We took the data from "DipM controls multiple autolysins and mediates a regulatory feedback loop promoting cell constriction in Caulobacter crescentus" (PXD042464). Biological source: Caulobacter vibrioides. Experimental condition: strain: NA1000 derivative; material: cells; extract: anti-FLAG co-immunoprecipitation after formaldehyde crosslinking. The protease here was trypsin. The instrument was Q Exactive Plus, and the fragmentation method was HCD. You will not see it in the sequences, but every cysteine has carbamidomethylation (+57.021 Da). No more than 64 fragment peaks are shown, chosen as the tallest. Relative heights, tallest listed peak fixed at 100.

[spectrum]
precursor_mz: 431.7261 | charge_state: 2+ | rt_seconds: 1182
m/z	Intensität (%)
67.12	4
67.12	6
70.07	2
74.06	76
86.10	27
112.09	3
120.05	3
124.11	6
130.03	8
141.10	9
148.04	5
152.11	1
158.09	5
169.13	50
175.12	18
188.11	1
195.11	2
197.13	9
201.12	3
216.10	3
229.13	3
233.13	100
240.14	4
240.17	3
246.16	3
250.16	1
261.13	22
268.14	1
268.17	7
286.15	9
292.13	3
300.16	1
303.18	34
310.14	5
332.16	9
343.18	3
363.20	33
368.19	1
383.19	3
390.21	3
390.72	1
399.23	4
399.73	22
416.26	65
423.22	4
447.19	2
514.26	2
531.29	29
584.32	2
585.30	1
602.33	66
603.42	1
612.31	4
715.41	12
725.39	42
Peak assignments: [(86.10, "imm(L/I)"), (112.09, "imm(R-NH3)"), (120.05, "a1"), (158.09, "y1-NH3"), (175.12, "y1"), (197.13, "b2-CH4SO"), (229.13, "y2-NH3"), (233.13, "a2"), (246.16, "y2"), (261.13, "b2"), (268.17, "b3-CH4SO"), (286.15, "y3-NH3"), (300.16, "int LAD"), (303.18, "y3"), (332.16, "b3"), (383.19, "b4-CH4SO"), (399.23, "y4-NH3"), (399.73, "precursor-CH4SO++"), (416.26, "y4"), (423.22, "precursor-NH3++"), (447.19, "b4"), (514.26, "y5-NH3"), (531.29, "y5"), (584.32, "y6-H2O"), (585.30, "y6-NH3"), (602.33, "y6"), (715.41, "y7")]
Proposed peptides: {"M[Oxidation]LADIGAR": "confident, 99%"}
Mods: oxidation on M1 | Theoretical neutral mass: 861.4378 Da | Share of listed intensity explained: 62% | Backbone bonds with an ion: 7 of 7 | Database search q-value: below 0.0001 | Protein match: Soluble lytic murein transglycosylase SdpA (sdpA, A0A0H3C7P1) | Position in protein: 451-458 | Protein's organism: Caulobacter vibrioides | Precursor neutral mass: 861.438 Da | Residues the ladder does not order: none